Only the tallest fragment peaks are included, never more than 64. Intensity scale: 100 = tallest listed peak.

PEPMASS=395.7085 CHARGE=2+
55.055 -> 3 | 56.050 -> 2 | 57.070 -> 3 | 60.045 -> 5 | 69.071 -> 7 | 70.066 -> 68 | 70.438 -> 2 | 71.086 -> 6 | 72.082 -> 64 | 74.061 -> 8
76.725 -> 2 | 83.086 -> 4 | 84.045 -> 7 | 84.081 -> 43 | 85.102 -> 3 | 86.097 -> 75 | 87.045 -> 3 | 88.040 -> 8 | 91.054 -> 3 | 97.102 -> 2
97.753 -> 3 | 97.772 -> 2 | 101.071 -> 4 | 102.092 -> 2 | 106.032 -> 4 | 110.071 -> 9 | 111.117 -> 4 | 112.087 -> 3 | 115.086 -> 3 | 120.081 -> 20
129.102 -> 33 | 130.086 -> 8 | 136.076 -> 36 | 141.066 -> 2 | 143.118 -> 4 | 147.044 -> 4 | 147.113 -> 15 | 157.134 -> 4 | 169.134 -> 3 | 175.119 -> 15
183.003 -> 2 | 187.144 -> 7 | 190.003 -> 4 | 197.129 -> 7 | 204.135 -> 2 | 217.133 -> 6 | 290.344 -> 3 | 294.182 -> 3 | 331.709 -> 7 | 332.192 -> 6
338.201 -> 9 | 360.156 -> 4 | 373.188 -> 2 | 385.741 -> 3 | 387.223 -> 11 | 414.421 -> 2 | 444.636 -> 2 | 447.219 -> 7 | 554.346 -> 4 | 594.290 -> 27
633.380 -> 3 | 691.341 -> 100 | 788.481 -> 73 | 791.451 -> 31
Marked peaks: P immonium (70.066), V immonium (72.082), Q-NH3 immonium (84.045), K-NH3 immonium (84.081), D immonium (88.040), Q immonium (101.071), F immonium (120.081), y1-H2O (129.102), y1-NH3 (130.086), y1 (147.113), a2 (169.134), b2 (197.129), y2 (204.135), y3 (332.192), internal PFD (360.156), y4 (447.219), y5 (594.290), y6 (691.341)
ID: VPFDQGK
Reliability: 99%
Monoisotopic mass: 789.4021 Da; Precursor error: +0.4 ppm; Residues whose order the peaks leave open: none

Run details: Species of origin: Flavobacterium johnsoniae. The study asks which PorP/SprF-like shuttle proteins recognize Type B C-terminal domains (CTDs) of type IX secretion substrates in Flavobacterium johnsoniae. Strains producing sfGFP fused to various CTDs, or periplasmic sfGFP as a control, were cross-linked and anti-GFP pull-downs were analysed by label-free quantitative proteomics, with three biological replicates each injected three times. Conditions of this sample: strain: CJ1827 (streptomycin-resistant derivative of ATCC 17061); material: cell lysate; medium: Casitone Yeast Extract (CYE); extract: anti-GFP co-immunoprecipitation after DSSO cross-linking. Digestion protease: trypsin. MS instrument: Q Exactive Plus. Charge deconvolution was applied to those fragments whose charge was readable.